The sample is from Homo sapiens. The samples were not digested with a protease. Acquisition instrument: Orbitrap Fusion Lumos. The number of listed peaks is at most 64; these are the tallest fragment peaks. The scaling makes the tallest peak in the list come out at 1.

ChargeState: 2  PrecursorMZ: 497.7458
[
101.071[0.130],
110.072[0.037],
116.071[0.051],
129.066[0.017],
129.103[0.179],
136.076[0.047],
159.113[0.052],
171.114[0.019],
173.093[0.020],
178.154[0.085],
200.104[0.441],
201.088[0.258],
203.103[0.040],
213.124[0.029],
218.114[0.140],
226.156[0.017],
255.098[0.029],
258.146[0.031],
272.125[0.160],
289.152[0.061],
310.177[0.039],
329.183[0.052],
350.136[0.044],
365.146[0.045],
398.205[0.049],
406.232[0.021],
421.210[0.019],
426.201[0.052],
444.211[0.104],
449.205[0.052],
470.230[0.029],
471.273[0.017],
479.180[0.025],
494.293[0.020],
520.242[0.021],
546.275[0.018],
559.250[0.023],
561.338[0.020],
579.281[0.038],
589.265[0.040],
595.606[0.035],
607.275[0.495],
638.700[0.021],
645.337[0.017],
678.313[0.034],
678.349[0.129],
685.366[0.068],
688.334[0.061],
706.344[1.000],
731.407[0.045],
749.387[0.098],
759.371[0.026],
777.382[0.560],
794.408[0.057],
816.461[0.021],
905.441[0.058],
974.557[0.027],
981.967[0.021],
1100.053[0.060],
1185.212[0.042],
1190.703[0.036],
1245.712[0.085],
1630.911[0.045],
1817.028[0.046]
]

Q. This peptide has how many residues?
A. Residue count: 9.

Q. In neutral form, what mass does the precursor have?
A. It comes to 993.477 Da, via (m/z − 1.00728) × 2.

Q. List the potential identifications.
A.
  KEADYVAQA, probability 99%

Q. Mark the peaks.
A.
706.344,b6
777.382,b7
607.275,b5
200.104,y2-H2O
201.088,y2-NH3
272.125,y3-NH3
218.114,y2
101.071,imm(Q)
678.349,a6
444.211,b4
749.387,a7
688.334,b6-H2O
289.152,y3
905.441,b8
329.183,b3
426.201,b4-H2O
449.205,internal ADYV
136.076,imm(Y)
350.136,internal ADY
589.265,b5-H2O
579.281,a5
258.146,b2
759.371,b7-H2O
479.180,internal EADY
171.114,internal VA

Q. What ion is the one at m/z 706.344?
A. The peak at m/z 706.344 is assigned to b6, which represents the first 6 residues (KEADYV), charge 1+.

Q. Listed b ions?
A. b2, b3, b4, b5, b6, b7 and b8.

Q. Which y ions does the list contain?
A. y2 and y3.